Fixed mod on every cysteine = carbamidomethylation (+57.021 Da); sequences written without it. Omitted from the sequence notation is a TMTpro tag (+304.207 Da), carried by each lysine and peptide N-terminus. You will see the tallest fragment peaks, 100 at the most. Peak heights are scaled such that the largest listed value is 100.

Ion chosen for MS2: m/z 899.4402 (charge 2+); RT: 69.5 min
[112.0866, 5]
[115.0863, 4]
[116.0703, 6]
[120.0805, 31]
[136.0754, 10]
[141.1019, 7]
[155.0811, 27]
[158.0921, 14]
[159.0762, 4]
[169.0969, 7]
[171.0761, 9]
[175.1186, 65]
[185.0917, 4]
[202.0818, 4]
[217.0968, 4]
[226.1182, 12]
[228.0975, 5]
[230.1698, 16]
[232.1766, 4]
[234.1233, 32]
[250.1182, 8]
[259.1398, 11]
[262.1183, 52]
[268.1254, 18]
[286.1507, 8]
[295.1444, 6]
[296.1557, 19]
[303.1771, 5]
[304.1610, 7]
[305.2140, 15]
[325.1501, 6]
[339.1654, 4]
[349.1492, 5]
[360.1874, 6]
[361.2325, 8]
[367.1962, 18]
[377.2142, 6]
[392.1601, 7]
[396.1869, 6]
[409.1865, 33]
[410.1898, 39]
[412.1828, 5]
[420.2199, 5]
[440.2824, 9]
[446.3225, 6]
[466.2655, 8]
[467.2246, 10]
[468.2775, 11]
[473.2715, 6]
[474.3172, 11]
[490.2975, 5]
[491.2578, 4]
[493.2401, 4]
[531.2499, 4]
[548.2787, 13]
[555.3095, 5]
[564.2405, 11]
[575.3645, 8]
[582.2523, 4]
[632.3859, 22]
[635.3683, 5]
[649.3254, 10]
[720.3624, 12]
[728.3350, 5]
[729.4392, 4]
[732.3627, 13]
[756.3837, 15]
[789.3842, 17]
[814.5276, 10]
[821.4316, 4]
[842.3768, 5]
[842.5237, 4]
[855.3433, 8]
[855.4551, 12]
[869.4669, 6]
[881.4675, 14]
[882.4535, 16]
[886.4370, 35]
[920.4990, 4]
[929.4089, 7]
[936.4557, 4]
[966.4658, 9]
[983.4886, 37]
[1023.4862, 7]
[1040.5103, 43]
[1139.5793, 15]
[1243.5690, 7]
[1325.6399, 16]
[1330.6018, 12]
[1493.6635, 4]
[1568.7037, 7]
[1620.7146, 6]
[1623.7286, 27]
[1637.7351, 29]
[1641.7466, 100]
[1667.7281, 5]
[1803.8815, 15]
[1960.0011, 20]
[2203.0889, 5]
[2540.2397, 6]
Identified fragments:
y1	175.1186
y2	304.1610
y3	467.2246
y5	728.3350
y6	842.3768
y7	929.4089
y10	1243.5690
y11	1330.6018
b1	468.2775
b2	555.3095
b4	756.3837
b5	869.4669
y1-NH3	158.0921
y2-H2O	286.1507
y4-NH3	564.2405
a1	440.2824
int(SNF)	349.1492
R-NH3 immonium	112.0866
F immonium	120.0805
Y immonium	136.0754
tag ion	305.2140
First choice: YSSNLSNFNYER
Est. probability: 0.99
Modified residues: only the fixed ones; Elemental formula: C73[13C]7H117N19[15N]2O26; Theoretical neutral mass: 1796.8654 Da; Bond coverage: 9 of 11; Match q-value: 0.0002; Protein match: Apoptosis inhibitor 5 (Api5, O35841)

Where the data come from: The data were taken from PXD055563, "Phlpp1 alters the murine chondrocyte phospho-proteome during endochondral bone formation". Taxon: Mus musculus. Recorded for this sample: material: chondrocytes; extract: total protein (unenriched); fraction: 02. The proteins underwent trypsin digestion. Acquired on Orbitrap Fusion Lumos.